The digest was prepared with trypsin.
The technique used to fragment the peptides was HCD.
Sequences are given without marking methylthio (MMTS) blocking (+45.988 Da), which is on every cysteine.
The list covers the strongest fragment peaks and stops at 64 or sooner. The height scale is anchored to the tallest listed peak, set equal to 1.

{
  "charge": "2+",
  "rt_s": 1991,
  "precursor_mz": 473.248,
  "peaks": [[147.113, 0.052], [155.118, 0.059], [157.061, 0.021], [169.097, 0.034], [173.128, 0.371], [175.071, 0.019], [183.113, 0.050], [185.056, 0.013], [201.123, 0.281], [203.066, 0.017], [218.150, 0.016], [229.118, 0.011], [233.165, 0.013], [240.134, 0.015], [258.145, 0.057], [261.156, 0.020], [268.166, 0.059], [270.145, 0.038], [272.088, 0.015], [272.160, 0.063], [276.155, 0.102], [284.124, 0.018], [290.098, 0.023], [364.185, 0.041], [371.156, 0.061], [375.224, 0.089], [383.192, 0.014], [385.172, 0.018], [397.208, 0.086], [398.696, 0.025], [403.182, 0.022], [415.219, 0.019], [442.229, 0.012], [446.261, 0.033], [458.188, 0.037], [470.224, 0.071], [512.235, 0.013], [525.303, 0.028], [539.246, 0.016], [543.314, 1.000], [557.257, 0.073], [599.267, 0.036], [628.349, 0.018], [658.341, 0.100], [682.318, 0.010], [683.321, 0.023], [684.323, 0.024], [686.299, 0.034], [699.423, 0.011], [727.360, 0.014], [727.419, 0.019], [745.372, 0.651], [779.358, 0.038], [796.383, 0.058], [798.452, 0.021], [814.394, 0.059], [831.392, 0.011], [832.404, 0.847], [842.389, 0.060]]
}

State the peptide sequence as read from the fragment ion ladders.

The neutral mass is 944.481 Da for the 2+ precursor at m/z 473.248.

Take water plus a proton (19.018) as the start and read the y series from the C-terminus:
y1 147.113: +128.095 = K
y2 276.155: +129.042 = E
y3 375.224: +99.069 = V
y4 446.261: +71.037 = A
y5 543.314: +97.053 = P
y6 658.341: +115.027 = D
y7 745.372: +87.031 = S
y8 832.404: +87.032 = S
Step from the final y ion to the whole peptide (MH+): 113.08 = L/I

b ladder as read from the N-terminus, with a proton (1.007) as the base:
b2 201.123: +200.116 = a gap that fits L/I + S, or T + V (order open)
b4 403.182: +202.059 = a gap that fits A + M, or D + S (order open)

The peptide in the match is LSSDPAVEK, at 944.481 Da by calculation. The mass differences alone cannot distinguish L from I.

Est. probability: 99%
Fragment matches: y1 147.11 | internal SS-H2O 157.06 | internal PA 169.10 | a2 173.13 | internal SS 175.07 | b2-H2O 183.11 | internal SD-H2O 185.06 | b2 201.12 | internal SD 203.07 | internal VE 229.12 | y2-H2O 258.15 | internal PAV 268.17 | b3-H2O 270.15 | internal SSD-H2O 272.09 | y5^2 272.16 | y2 276.16 | internal DPA 284.12 | internal SSD 290.10 | y7-H2O^2 364.19 | internal SDPA 371.16 | y3 375.22 | internal DPAV 383.19 | b4-H2O 385.17 | internal PAVE 397.21 | b4 403.18 | y4 446.26 | y5-H2O 525.30 | y5 543.31 | y6 658.34 | y7-H2O 727.36 | y7 745.37 | y8-H2O 814.39 | y8 832.40